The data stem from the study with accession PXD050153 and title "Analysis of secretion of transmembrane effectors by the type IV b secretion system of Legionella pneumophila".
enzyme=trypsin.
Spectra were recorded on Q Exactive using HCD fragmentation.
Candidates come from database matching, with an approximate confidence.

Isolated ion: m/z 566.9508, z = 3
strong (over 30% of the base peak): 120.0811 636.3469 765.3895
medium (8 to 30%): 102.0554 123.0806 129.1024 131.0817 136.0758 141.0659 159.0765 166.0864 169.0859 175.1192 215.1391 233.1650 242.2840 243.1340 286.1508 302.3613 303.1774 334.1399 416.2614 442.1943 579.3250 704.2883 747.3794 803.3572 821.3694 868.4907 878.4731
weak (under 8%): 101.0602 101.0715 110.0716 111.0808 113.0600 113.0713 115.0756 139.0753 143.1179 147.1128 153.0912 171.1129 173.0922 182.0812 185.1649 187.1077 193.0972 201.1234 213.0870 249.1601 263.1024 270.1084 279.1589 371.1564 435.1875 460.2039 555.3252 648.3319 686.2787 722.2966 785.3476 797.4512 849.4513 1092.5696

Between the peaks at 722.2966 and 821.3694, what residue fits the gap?
Subtraction gives 99.0728, which matches the residue mass of valine (V) (99.0684).

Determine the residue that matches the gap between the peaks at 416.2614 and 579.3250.
The residue mass of tyrosine (Y) is 163.0633, which matches the gap of 163.0636.

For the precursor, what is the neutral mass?
It is 1697.831 Da, since (m/z − 1.00728) × 3 gives that value.

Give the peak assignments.
* 101.0715 = imm(Q)
* 102.0554 = imm(E)
* 120.0811 = imm(F)
* 131.0817 = a2
* 136.0758 = imm(Y)
* 141.0659 = b2-18
* 159.0765 = b2
* 173.0922 = internal TA
* 175.1192 = y1
* 215.1391 = internal IE-28
* 243.1340 = internal IE
* 263.1024 = internal FD
* 270.1084 = b3-18
* 286.1508 = y2-17
* 303.1774 = y2
* 334.1399 = internal AFD
* 371.1564 = b4-18
* 416.2614 = y3
* 435.1875 = internal TAFD
* 442.1943 = b5-18
* 460.2039 = b5
* 579.3250 = y4
* 636.3469 = y5
* 704.2883 = b7-18
* 722.2966 = b7
* 747.3794 = y6-18
* 765.3895 = y6
* 803.3572 = b8-18
* 821.3694 = b8
* 878.4731 = y7
* 1092.5696 = y9

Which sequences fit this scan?
GTETAFDVIEGYIQR, 0.99